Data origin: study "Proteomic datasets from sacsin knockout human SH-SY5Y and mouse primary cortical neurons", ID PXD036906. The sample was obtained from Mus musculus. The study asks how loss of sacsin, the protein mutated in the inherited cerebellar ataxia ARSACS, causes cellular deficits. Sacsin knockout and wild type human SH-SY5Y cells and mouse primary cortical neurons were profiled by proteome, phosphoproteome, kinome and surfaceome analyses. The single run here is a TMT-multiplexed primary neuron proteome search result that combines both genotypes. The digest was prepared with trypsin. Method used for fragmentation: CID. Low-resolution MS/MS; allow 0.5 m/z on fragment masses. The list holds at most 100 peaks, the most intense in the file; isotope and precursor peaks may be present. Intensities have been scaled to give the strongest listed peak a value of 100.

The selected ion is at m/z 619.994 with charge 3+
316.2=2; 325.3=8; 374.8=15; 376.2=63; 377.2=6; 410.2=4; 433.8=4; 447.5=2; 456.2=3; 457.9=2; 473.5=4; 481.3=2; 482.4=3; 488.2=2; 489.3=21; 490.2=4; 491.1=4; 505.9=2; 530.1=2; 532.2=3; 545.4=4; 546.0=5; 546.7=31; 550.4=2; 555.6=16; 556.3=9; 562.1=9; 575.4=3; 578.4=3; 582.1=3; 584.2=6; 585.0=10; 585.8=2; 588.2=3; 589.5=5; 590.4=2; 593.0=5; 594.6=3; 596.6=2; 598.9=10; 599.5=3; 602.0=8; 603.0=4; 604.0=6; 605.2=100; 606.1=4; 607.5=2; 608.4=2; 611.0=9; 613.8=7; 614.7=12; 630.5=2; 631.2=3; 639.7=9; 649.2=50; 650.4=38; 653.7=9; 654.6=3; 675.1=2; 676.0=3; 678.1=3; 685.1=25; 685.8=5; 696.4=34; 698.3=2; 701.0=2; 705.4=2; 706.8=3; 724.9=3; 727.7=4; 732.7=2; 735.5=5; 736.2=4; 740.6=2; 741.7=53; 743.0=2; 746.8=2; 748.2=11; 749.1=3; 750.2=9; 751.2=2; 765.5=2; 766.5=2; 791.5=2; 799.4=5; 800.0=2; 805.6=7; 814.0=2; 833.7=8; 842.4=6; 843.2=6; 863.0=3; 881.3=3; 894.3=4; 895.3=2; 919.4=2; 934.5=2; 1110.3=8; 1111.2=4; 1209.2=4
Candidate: (tmt)-EFTASESEVC(cam)IK(tmt)
Chance of being right: 99%
Close rivals: none
Formula: C75[13C]8H134N16[15N]2O27S | Monoisotopic mass: 1856.9596 Da | Source protein: Phosphodiesterase (Pde4b, Q8VBU5) | Position in protein: 9-20 | Protein's organism: Mus musculus | Precursor neutral mass: 1856.960 Da | Order taken from the database: F2-A4, S5-E6, S7-E8
Identified fragments: 605.2 = b9++, 376.2 = y1, 741.7 = b11++, 649.2 = y3, 546.7 = b8-H2O++, 685.1 = b10++, 489.3 = y2, 555.6 = b8++, 374.8 = y4++, 748.2 = y4, 750.2 = y11++, 1110.3 = b8, 325.3 = y3++, 377.2 = y1 iso1, 490.2 = y2 iso1, 894.3 = b6, 1111.2 = b8 iso1, 678.1 = b4, 749.1 = y4 iso1, 895.3 = b6 iso1